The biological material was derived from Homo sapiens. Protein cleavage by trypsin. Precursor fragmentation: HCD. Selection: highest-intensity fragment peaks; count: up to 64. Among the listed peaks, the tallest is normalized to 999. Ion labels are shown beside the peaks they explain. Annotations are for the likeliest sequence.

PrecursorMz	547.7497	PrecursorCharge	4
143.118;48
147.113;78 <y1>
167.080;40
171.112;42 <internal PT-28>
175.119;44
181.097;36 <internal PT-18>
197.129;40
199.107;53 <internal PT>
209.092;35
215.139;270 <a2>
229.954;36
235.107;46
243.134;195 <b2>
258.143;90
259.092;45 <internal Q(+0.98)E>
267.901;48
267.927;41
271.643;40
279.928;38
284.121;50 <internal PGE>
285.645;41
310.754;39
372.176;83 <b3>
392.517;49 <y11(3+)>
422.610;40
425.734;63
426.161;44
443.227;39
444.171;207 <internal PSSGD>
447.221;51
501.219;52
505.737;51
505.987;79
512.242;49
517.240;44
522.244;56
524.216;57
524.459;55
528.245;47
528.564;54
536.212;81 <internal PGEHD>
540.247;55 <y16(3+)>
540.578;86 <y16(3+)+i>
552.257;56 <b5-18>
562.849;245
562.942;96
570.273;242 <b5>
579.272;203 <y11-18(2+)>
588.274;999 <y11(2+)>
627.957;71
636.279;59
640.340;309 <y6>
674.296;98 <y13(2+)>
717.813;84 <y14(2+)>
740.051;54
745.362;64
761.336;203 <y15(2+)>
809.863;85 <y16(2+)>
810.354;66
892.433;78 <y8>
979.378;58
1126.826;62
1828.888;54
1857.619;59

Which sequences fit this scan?
1. LQ(+0.98)EPTPSSGDPGEHDPASTHK, 0.99

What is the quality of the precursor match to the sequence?
Since the calculated m/z is 547.7502, the error works out to -0.9 ppm.